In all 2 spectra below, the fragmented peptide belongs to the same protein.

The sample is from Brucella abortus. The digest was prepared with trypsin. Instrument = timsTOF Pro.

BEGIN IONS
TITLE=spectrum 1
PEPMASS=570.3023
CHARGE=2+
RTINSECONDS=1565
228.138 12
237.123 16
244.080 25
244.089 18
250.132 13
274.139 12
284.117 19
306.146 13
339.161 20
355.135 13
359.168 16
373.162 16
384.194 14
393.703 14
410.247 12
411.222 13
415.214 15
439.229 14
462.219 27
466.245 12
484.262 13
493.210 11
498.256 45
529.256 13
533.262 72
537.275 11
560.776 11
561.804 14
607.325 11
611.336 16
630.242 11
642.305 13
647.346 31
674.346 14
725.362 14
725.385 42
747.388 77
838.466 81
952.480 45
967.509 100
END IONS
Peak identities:
411.222 → y3
498.256 → y4
611.336 → y5
725.385 → y6
838.466 → y7
967.509 → y8
484.262 → y8++
415.214 → b4
529.256 → b5
274.139 → a3
What it could be:
* TAELNLSYTK, very strong, 99%

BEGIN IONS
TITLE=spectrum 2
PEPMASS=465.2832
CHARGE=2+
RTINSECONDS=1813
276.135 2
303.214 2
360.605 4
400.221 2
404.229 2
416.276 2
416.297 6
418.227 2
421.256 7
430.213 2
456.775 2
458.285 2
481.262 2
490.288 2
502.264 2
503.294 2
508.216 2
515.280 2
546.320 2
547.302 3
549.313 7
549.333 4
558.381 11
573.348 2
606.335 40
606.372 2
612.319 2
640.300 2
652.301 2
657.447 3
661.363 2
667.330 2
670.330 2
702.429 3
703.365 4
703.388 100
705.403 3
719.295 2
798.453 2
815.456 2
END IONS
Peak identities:
421.256 → y3
549.313 → y4
606.335 → y5
703.388 → y6
404.229 → y3-NH3
400.221 → y7-NH3++
456.775 → precursor-NH3++
276.135 → QF internal
What it could be:
* LIPGQFVR, very strong, 99%

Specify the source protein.
HlyD family secretion protein (BruAb1_0317, Q57F67).

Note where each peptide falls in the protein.
TAELNLSYTK (165-174), LIPGQFVR (288-295).

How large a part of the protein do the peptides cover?
The covered part amounts to 18 of 397 residues (5%).